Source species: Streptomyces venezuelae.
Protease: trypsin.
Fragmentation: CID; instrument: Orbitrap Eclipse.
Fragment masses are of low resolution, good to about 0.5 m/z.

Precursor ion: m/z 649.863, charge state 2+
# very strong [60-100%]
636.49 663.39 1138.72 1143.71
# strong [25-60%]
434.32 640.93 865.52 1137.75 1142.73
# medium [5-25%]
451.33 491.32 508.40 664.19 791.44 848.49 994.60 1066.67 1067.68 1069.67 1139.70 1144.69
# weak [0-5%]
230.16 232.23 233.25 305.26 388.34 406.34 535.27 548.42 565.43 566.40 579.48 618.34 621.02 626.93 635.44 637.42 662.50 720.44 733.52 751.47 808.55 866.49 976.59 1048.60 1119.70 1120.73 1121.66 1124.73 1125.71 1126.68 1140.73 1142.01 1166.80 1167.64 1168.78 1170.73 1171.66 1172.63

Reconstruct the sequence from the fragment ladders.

Converting the precursor at m/z 649.863 (2+) to neutral mass gives 1297.711 Da.

y fragments, read from the C-terminus, starting with one water and one proton (19.018):
y1 451.33: +432.31 = K(+304.21)
y2 508.40: +57.07 = G
y3 579.48: +71.08 = A
y4 636.49: +57.01 = G
y5 751.47: +114.98 = D
y6 808.55: +57.08 = G
y7 865.52: +56.97 = G
From the last y ion up to MH+: 433.20 = E with the terminal +304.21

The b ladder begins at 1.007 (a proton) and is read from the N-terminus:
b1 434.32: +433.31 = E with the terminal +304.21
b2 491.32: +57.00 = G
b3 548.42: +57.10 = G
b4 663.39: +114.97 = D
b5 720.44: +57.05 = G
b6 791.44: +71.00 = A
Delta mass, final b ion to full peptide (MH+ minus water): 489.27 = a gap, perhaps G + K(+304.21)

The assignment is [TMTpro]-EGGDGAGK[TMTpro], and calculation gives its mass as 1297.712 Da.

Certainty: almost certain
Marked peaks: 406.34 is a1, 434.32 is b1, 451.33 is y1, 491.32 is b2, 508.40 is y2, 548.42 is b3, 579.48 is y3, 635.44 is a4, 636.49 is y4, 637.42 is y4+i, 640.93 is parent-H2O(2+), 663.39 is b4, 720.44 is b5, 733.52 is y5-H2O, 751.47 is y5, 791.44 is b6, 808.55 is y6, 865.52 is y7, 866.49 is y7+i